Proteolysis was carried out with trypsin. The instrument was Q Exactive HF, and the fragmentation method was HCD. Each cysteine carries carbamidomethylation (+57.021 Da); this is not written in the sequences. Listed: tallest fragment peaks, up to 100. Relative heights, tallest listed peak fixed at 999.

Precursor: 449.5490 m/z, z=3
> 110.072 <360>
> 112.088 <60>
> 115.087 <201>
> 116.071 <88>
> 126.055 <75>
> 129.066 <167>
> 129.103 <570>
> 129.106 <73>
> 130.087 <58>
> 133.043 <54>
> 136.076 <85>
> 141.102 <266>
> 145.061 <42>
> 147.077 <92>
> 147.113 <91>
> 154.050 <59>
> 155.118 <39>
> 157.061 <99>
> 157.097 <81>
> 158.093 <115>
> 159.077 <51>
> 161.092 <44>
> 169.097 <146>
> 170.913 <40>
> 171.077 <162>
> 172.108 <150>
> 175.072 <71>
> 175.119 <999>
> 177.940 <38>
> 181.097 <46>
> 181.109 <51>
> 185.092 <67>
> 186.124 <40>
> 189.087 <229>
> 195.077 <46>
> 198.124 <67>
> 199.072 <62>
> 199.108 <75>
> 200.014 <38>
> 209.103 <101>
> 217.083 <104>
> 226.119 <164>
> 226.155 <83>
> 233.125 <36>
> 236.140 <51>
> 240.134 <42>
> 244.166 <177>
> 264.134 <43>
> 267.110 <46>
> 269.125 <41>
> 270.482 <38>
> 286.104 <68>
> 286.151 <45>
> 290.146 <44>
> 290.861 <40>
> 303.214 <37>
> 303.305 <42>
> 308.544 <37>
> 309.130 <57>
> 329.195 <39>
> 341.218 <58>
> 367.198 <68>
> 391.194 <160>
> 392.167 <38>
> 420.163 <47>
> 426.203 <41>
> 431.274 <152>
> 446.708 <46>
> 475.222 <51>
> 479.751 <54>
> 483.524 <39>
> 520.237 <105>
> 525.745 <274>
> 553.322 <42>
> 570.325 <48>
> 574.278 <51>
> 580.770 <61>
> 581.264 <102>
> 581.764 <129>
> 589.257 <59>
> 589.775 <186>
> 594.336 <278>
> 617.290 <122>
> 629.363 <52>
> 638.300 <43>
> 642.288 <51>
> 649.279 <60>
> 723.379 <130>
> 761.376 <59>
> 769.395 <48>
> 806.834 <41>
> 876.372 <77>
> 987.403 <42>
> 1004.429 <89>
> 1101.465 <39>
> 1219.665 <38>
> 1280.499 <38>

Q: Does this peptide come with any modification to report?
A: No, none to report.

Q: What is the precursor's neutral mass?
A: 1345.625 Da, the result of (m/z minus 1.00728) times 3.

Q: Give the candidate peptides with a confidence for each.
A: APQTGSREETDR
Reliability: firm

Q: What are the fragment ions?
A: 175.12 = y1, 525.75 = y9^2+, 141.10 = a2, 589.78 = y10^2+, 391.19 = y3, 169.10 = b2, 581.76 = y10-17^2+ iso1, 158.09 = y1-17, 520.24 = y4, 581.26 = y10-17^2+, 580.77 = y10-18^2+, 649.28 = y5, 112.09 = R-17 immonium, 475.22 = y8^2+, 446.71 = y7^2+, 290.15 = y2, 638.30 = y11^2+

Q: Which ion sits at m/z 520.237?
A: The ion y4 accounts for m/z 520.237: the last 4 residues (ETDR), charge 1+.

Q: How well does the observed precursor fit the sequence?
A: Error +2.2 ppm vs. calculated m/z 449.5480.